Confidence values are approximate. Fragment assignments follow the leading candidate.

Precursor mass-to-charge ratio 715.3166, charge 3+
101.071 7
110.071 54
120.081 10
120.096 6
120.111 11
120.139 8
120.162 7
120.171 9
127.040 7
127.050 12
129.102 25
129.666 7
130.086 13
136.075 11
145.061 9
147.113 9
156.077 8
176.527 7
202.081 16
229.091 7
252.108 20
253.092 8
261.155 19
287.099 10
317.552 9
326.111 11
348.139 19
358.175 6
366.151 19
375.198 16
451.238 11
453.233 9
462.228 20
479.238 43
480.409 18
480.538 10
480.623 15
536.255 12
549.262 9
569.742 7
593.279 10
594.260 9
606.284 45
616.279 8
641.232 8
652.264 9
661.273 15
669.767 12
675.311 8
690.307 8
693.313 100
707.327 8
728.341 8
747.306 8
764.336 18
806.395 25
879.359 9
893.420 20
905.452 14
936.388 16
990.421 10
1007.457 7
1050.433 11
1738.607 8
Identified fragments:
y1 +K	147.113
y2 +N	261.155
y3 +N	375.198
y4 +S	462.228
y5 +S	549.262
y6 +G	606.284
y7 +S	693.313
y8 +I	806.395
y9 +S	893.420
y10 +N	1007.457
b2 +HN	252.108
b3 +N	366.151
b4 +I	479.238
b5 +G	536.255
b6 +G	593.279
b8 +GG	707.327
b9 +G	764.336
b10 +N(deam)	879.359
b11 +G	936.388
b12 +N	1050.433
b15++ +SNS	669.767
y1-H2O	129.102
y1-NH3	130.086
y3-NH3	358.175
y7-H2O	675.311
b3-H2O	348.139
b9-NH3	747.306
b22-H2O++	990.421
a4	451.238
internal SG-H2O	127.050
internal SG	145.061
internal NS	202.081
internal NN	229.091
internal N(deam)GN	287.099
imm(H)	110.071
Interpretation: HNNIGGGGGN(deam)GNSNSISGSSNNK (confidence 98%)
Chemical formula: C81H130N32O37
Calculated mass: 2142.9275 Da
Error: +0.2 ppm
Intensity explained: 71%
Bonds covered: 20 of 22
Neutral mass: 2142.928 Da
Order taken from the database: H1-N2

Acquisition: Sampled organism(s): Drosophila melanogaster. Peptides were produced with trypsin as the protease. The fragmentation method was HCD, and the measurements were made on Q Exactive.